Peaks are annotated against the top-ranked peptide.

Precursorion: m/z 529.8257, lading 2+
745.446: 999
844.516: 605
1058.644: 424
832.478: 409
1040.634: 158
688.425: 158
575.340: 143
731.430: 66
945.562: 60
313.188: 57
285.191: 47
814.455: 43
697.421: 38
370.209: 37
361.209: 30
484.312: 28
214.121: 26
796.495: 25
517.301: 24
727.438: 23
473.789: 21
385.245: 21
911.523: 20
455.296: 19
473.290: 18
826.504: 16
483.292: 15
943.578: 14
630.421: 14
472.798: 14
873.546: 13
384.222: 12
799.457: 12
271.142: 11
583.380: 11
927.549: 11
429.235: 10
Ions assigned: {"y4": 517.301, "y5": 731.430, "b6": 799.457, "y6": 832.478, "y7-H2O": 927.549, "y7": 945.562, "p": 1058.644}
Call: LLTK[hydroxyisobutyryl]EQLK, moderate; alternatively LLTKEQLK[hydroxyisobutyryl], very weak
Protein's organism: Mus musculus
Observed mass: 1057.637 Da

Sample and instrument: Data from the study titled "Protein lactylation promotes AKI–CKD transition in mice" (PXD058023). The sample analysed here came from Mus musculus. Sample conditions: material: kidney. Digestion was done with trypsin. The experiment used timsTOF Pro as its mass spectrometer. Peaks come from MaxQuant's processed lists, in which most multiply charged fragments are given as 1+.